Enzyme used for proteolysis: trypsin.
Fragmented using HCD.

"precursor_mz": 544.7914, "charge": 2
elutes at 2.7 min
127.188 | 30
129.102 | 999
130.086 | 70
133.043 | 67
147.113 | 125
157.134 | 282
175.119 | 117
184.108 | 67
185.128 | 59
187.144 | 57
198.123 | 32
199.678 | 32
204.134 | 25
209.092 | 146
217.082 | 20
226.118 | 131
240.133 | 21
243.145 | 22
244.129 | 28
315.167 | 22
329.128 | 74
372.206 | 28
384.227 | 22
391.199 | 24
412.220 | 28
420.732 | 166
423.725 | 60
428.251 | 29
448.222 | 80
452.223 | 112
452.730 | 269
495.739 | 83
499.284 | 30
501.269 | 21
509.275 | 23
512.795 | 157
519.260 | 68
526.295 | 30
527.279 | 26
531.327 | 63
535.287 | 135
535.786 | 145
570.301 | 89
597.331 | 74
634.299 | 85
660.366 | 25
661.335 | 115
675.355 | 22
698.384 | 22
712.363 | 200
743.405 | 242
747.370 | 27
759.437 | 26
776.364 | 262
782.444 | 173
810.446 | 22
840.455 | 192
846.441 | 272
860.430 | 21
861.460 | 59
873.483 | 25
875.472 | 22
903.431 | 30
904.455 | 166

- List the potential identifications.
  AIKDAAAGPM(ox)K
Probability correct: 0.99
Not ruled out: -

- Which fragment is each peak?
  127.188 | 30 [?]
129.102 | 999 [y1-H2O]
130.086 | 70 [y1-NH3]
133.043 | 67 [?]
147.113 | 125 [y1]
157.134 | 282 [a2]
175.119 | 117 [?]
184.108 | 67 [?]
185.128 | 59 [b2]
187.144 | 57 [?]
198.123 | 32 [?]
199.678 | 32 [?]
204.134 | 25 [?]
209.092 | 146 [?]
217.082 | 20 [?]
226.118 | 131 [internal AGP]
240.133 | 21 [?]
243.145 | 22 [?]
244.129 | 28 [?]
315.167 | 22 [internal KDA]
329.128 | 74 [?]
372.206 | 28 [?]
384.227 | 22 [y4-CH4SO]
391.199 | 24 [y3]
412.220 | 28 [?]
420.732 | 166 [y9-CH4SO++]
423.725 | 60 [?]
428.251 | 29 [b4]
448.222 | 80 [y4]
452.223 | 112 [?]
452.730 | 269 [y9++]
495.739 | 83 [?]
499.284 | 30 [b5]
501.269 | 21 [?]
509.275 | 23 [y10++]
512.795 | 157 [parent-CH4SO++]
519.260 | 68 [y5]
526.295 | 30 [y6-CH4SO]
527.279 | 26 [?]
531.327 | 63 [?]
535.287 | 135 [?]
535.786 | 145 [parent-H2O++]
570.301 | 89 [?]
597.331 | 74 [?]
634.299 | 85 [?]
660.366 | 25 [?]
661.335 | 115 [y7]
675.355 | 22 [?]
698.384 | 22 [b8]
712.363 | 200 [y8-CH4SO]
743.405 | 242 [?]
747.370 | 27 [?]
759.437 | 26 [?]
776.364 | 262 [y8]
782.444 | 173 [?]
810.446 | 22 [?]
840.455 | 192 [y9-CH4SO]
846.441 | 272 [?]
860.430 | 21 [?]
861.460 | 59 [?]
873.483 | 25 [?]
875.472 | 22 [?]
903.431 | 30 [?]
904.455 | 166 [y9]

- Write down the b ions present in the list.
  b2, b4, b5 and b8.

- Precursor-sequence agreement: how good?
  Theoretical m/z 544.7921; mass error -1.2 ppm.

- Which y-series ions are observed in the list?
  y1, y3, y4, y5, y7, y8, y9 and y10.